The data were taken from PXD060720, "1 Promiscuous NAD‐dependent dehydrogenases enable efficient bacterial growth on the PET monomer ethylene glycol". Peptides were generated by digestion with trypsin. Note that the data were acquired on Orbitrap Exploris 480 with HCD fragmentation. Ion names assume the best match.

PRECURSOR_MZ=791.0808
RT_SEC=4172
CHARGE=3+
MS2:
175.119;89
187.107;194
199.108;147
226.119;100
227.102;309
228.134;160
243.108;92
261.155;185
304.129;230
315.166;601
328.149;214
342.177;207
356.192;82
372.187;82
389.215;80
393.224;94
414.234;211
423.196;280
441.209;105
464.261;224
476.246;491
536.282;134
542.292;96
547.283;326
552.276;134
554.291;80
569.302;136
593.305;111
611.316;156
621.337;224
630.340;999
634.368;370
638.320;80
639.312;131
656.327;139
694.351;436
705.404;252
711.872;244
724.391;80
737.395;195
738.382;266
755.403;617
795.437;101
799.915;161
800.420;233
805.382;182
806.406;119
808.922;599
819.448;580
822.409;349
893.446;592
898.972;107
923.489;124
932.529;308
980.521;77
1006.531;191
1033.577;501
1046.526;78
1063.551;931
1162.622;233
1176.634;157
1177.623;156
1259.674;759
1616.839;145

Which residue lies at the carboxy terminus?
K, lysine.

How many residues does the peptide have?
Its length is 24 residues.

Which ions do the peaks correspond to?
187.107 is b2, 226.119 is int(PGA), 228.134 is int(VQ), 243.108 is int(QN), 261.155 is y2, 315.166 is b3, 342.177 is int(VQN), 356.192 is int(QVQ), 372.187 is y3-NH3, 389.215 is y3, 414.234 is b4, 441.209 is int(PGAGGT), 476.246 is y4, 542.292 is b5, 547.283 is y5, 630.340 is y12-H2O^2, 638.320 is b6-H2O, 639.312 is b6-NH3, 694.351 is y6, 737.395 is b7-H2O, 738.382 is b7-NH3, 755.403 is b7, 799.915 is y17-H2O^2, 800.420 is y17-H2O^2 isotope, 805.382 is y7-NH3, 808.922 is y17^2, 822.409 is y7, 893.446 is y8, 980.521 is b10, 1006.531 is y9, 1046.526 is y10-NH3, 1063.551 is y10, 1176.634 is y11, 1259.674 is y12-H2O, 1616.839 is y17

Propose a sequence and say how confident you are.
SVQVQNVPGAGGTIGLAQFASQNK, very high

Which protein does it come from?
Uncharacterized protein UPF0065 (Pden_0308, A1AYS8), residues 53 to 76.